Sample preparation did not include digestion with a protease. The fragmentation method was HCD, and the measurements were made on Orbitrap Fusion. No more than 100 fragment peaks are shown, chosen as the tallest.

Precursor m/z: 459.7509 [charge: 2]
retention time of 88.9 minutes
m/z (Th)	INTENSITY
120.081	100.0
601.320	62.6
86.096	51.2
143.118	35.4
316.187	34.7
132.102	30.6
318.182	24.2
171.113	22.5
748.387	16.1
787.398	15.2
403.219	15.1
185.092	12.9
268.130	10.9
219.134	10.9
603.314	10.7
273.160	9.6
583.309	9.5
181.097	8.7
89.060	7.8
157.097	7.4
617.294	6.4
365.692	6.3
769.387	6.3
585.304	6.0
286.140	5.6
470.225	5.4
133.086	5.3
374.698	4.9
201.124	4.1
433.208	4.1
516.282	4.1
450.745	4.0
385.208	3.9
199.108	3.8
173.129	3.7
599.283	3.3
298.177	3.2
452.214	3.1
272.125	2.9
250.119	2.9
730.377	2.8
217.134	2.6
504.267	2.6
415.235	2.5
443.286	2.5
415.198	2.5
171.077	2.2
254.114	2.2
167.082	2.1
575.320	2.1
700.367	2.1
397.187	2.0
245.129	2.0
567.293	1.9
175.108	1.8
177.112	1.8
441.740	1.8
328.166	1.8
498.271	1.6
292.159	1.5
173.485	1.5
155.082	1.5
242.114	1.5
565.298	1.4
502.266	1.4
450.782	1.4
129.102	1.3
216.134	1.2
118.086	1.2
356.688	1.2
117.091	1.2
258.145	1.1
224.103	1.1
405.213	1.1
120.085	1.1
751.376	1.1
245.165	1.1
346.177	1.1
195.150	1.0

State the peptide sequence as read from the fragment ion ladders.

Precursor m/z 459.7509, charge 2+, neutral mass 917.487 Da.

Starting from water plus a proton (19.018), the y series reads from the C-terminus:
y1 132.102: +113.084 = L/I
y2 219.134: +87.032 = S
y3 316.187: +97.053 = P
y4 403.219: +87.032 = S
y5 504.267: +101.048 = T
y6 601.320: +97.053 = P
y7 748.387: +147.067 = F
Remaining mass between the last y ion and MH+: 170.11 = a gap that may be A + V, or G + L/I (this step gives no order)

Beginning at a proton (1.007), read the b ions from the N-terminus:
b2 171.113: +170.106 = a gap that may be A + V, or G + L/I (this step gives no order)
b3 318.182: +147.069 = F
b4 415.235: +97.053 = P
b5 516.282: +101.047 = T
b6 603.314: +87.032 = S
b7 700.367: +97.053 = P
b8 787.398: +87.031 = S
Gap between the last b ion and the whole peptide (MH+, less water): 113.09 = L/I

From these steps alone: {170.106}FPTSPSL. L stands for leucine or isoleucine, which have the same mass.

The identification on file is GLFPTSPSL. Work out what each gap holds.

GL weighs 170.106, for the gap of 170.106.
Whole peptide: calculated 917.486 Da, measured 917.487.

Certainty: 0.99
Ions assigned: {"L/I immonium": 86.096, "F immonium": 120.081, "y1": 132.102, "a2": 143.118, "internal SP-CO": 157.097, "internal SP-H2O": 167.082, "b2": 171.113, "internal PT-H2O": 181.097, "internal SP": 185.092, "internal PT": 199.108, "y2-H2O": 201.124, "internal FP-CO": 217.134, "y2": 219.134, "internal FP": 245.129, "internal SPS-H2O": 254.114, "internal PTS-H2O": 268.130, "internal SPS": 272.125, "internal PTS": 286.140, "y3-H2O": 298.177, "y3": 316.187, "b3": 318.182, "internal FPT-H2O": 328.166, "internal FPT": 346.177, "y4-H2O": 385.208, "y4": 403.219, "b4": 415.235, "internal FPTS": 433.208, "prec-H2O^2+": 450.745, "internal PTSPS": 470.225, "b5-H2O": 498.271, "y5": 504.267, "b5": 516.282, "a6": 575.320, "y6-H2O": 583.309, "b6-H2O": 585.304, "y6": 601.320, "b6": 603.314, "b7": 700.367, "y7-H2O": 730.377, "y7": 748.387, "b8-H2O": 769.387, "b8": 787.398}